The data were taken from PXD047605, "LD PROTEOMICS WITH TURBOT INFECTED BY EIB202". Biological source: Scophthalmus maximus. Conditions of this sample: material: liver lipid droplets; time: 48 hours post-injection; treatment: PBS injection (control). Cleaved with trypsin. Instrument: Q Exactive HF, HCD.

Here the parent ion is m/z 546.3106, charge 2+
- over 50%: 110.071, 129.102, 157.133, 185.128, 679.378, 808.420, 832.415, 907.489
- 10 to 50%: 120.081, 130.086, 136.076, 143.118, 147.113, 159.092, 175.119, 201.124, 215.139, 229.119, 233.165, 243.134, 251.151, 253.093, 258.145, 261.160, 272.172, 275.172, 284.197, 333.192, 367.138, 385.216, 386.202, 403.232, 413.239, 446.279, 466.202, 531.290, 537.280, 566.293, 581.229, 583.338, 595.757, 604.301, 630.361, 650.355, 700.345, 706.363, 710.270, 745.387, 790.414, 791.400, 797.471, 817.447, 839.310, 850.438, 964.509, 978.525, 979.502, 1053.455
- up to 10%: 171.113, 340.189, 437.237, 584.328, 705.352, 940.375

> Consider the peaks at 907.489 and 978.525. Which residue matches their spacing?
The interval measures 71.036 and matches alanine (A), residue mass 71.037.

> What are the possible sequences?
LAVELYQQK, probability 0.99

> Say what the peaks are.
{"y1-H2O": 129.102, "y1-NH3": 130.086, "imm Y": 136.076, "int AV-CO": 143.118, "y1": 147.113, "a2": 157.133, "int AV": 171.113, "b2": 185.128, "int VE-CO": 201.124, "int EL-CO": 215.139, "int VE": 229.119, "int EL": 243.134, "y2-NH3": 258.145, "y2": 275.172, "b3": 284.197, "y5^2": 340.189, "y3-H2O": 385.216, "y3-NH3": 386.202, "y3": 403.232, "b4": 413.239, "y4": 566.293, "y5": 679.378, "y6-H2O": 790.414, "y6-NH3": 791.400, "y6": 808.420, "b7": 817.447, "y7": 907.489, "y8": 978.525}
Further peaks fit a co-eluting peptide: HDNVDEETLHIWK, charge 3, m/z 545.93; its peaks: b2 253.093, y2 333.192, b3 367.138, y3 446.279, b4 466.202, b5 581.229, y4 583.338, b6 710.270, y6 797.471, b9 1053.455